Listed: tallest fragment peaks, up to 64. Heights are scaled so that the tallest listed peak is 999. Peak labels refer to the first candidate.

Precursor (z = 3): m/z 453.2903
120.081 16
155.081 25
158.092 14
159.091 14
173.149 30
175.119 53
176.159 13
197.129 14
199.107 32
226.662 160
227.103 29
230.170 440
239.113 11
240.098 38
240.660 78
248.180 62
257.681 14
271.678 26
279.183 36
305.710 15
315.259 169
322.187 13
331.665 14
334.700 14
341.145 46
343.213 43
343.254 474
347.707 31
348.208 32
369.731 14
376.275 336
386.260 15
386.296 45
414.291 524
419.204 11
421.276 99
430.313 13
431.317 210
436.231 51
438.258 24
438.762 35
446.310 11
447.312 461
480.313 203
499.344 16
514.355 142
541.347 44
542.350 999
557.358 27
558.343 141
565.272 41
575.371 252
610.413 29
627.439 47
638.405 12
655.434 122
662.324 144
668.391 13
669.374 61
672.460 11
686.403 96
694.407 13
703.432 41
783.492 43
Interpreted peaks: [(376.275, "y1 +K[TMT6plex]"), (447.312, "y2 +A"), (575.371, "y3 +Q"), (703.432, "y4 +Q"), (343.254, "b1 +[TMT6plex]-L"), (414.291, "b2 +A"), (542.350, "b3 +Q"), (655.434, "b4 +I"), (783.492, "b5 +Q"), (557.358, "y3-18"), (558.343, "y3-17"), (686.403, "y4-17"), (638.405, "b4-17"), (315.259, "a1"), (386.296, "a2"), (514.355, "a3"), (627.439, "a4"), (230.170, "whole tag")]
Peptide call: [TMT6plex]-LAQIQQAK[TMT6plex]
Estimated confidence: 99%
Next best: n/a
Modified residues: a TMT 6/10/11-plex tag on the N-terminus and a TMT 6/10/11-plex tag on K8
Molecular formula: C55[13C]8H110N14[15N]2O16
Calculated mass: 1356.8495 Da
Mass error: -0.3 ppm
Bonds covered: 7 of 7
Precursor neutral mass: 1356.849 Da
Residues the ladder does not order: none

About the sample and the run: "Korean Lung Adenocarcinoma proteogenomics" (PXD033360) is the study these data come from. This sample is of Homo sapiens origin. Sample conditions: material: lung tissue; clinical group: never-smoker lung adenocarcinoma without EGFR or ALK alteration; extract: tryptic peptides, high-pH reversed-phase fraction, global proteome; fraction: 18. Proteins were subjected to digestion with trypsin. These are HCD spectra acquired on Q Exactive.